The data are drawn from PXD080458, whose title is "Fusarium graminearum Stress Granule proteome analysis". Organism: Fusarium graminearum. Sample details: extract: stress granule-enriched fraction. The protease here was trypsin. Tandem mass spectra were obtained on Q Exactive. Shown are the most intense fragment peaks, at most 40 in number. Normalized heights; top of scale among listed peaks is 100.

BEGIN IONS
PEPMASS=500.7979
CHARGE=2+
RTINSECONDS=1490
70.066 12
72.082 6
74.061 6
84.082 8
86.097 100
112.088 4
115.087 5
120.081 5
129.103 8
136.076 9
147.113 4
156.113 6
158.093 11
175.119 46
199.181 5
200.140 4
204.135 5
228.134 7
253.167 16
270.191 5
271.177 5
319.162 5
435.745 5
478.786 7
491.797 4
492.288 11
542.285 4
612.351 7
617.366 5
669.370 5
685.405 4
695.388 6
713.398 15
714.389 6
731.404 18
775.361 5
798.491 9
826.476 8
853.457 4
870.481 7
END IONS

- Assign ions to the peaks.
  y1 +R = 175.119, y5 = 617.366, y6 +N = 731.404, b2 +IR = 270.191, b5 +NDL = 612.351, b6 +T = 713.398, b7 +L = 826.476, y1-NH3 = 158.093, y2-NH3 = 271.177, y6-NH3 = 714.389, y7-NH3 = 870.481, y7-NH3++ = 435.745, b2-NH3 = 253.167, b6-H2O = 695.388, a6 = 685.405, a7 = 798.491, precursor-H2O++ = 491.797, precursor-NH3++ = 492.288, T immonium = 74.061, L/I immonium = 86.097, R-NH3 immonium = 112.088

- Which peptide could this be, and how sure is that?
  * IRNDLTLR: firm

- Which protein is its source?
  Prohibitin (FUG_LOCUS34979, A0A2H3FK45, Gibberella zeae), residues 152 to 159.